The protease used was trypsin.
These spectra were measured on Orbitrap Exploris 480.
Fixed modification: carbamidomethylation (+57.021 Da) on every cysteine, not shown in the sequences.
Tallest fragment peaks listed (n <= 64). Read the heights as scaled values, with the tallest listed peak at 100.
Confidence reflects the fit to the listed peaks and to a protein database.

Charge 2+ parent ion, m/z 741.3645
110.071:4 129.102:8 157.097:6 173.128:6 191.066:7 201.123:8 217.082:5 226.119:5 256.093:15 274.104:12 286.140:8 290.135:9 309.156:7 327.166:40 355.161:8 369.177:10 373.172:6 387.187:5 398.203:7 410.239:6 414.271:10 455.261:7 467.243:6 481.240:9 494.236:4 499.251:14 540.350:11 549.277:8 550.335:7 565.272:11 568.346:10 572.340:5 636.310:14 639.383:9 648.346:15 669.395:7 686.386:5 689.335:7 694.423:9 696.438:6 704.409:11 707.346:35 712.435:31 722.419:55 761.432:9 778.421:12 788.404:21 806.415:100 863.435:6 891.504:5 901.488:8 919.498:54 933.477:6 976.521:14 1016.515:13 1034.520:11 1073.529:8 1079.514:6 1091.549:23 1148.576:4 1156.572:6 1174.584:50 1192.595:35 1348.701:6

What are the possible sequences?
GTPTHAAAVIGDTVGD
How sure: almost certain

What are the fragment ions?
y2 +GD (191.066); y3 +V (290.135); b5 (494.236); b6 +A (565.272); b7 +A (636.310); b8 +A (707.346); b9 +V (806.415); b10 +I (919.498); b11 +G (976.521); b12 +D (1091.549); b13 +T (1192.595); y4-H2O (373.172); b8-H2O (689.335); b9-H2O (788.404); b10-H2O (901.488); b12-H2O (1073.529); b13-H2O (1174.584); a9 (778.421); a10 (891.504); internal VG-CO (129.102); internal VG (157.097); internal TV-CO (173.128); internal TV (201.123); internal DT (217.082); internal GDT-H2O (256.093); internal GDT (274.104); internal IGD (286.140); internal IGDT (387.187); internal PTHAAA (549.277); imm H (110.071)

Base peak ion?
The signal at m/z 806.415 is annotated b9: the first 9 residues (GTPTHAAAV), charge 1+.

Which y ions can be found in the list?
y2 and y3.